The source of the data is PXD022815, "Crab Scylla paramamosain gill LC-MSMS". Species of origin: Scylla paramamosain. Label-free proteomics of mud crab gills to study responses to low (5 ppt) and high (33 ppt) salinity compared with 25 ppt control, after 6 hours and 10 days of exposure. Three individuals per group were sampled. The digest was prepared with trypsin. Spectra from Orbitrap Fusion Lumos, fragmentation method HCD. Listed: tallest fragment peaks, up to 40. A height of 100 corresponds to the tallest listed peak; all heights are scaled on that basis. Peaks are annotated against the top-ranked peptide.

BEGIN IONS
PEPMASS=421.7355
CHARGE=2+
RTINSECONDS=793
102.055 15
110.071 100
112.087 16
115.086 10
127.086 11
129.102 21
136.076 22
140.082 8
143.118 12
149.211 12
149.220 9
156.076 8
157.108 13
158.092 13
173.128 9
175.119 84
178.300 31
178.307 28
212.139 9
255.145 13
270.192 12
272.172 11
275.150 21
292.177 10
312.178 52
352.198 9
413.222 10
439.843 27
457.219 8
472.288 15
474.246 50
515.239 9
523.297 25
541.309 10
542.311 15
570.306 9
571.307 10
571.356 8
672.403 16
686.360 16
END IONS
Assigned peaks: y1 175.119, y2 272.172, y5 523.297, y6 686.360, b4 474.246, y1-H2O 157.108, y1-NH3 158.092, y2-NH3 255.145, y3-NH3 352.198, b4-NH3 457.219, a2 292.177, p-NH3++ 413.222, R-NH3 immonium 112.087, Y immonium 136.076
Assignment: RYPGPPR (99%)
Elemental formula: C38H59N13O9
Precursor mass error: +0.7 ppm
Bond coverage: 5 of 6
Protein: RRM domain-containing protein (O3P69_016372, A0AAW0TDX0)
Protein positions: 258-264
Protein's organism: Scylla paramamosain
Neutral mass: 841.456 Da
Stretches of unproven order: P3-G4